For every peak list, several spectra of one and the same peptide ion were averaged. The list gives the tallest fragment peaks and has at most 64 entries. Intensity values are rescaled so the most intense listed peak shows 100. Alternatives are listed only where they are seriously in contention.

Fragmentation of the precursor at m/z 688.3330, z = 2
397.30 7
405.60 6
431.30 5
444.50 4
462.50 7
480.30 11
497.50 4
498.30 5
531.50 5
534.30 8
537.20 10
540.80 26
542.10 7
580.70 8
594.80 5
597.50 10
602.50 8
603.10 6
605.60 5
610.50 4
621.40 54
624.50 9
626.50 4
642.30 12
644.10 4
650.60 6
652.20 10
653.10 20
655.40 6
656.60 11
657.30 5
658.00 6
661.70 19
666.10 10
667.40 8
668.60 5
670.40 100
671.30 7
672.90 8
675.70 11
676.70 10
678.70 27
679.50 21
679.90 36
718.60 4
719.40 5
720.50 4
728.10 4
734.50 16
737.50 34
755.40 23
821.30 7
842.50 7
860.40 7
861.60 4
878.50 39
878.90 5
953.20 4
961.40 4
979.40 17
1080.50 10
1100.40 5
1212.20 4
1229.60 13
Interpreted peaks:
534.30  y4
621.40  y5 +S
734.50  y6 +I
878.50  y8 +GS
979.40  y9 +T
1080.50  y10 +T
540.80  y10++
597.50  y11++ +I
397.30  b4
498.30  b5 +T
642.30  b7 +GS
755.40  b8 +I
842.50  b9 +S
1100.40  b11 +EE
1229.60  b12 +E
860.40  y8-H2O
961.40  y9-H2O
480.30  b5-H2O
537.20  b6-H2O
737.50  b8-H2O
861.60  y8-H2O isotope
Best candidate: Q(pyro)AITTGSISEEEK (almost certain, 99%)
Molecular formula: C57H94N14O25
Intensity explained: 42%
Organism: Schizosaccharomyces pombe
Order taken from the database: Q1-A2, G6-S7

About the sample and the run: Species of origin: Schizosaccharomyces pombe. The experiment used CID for fragmentation. Fragment tolerance: 0.5 m/z.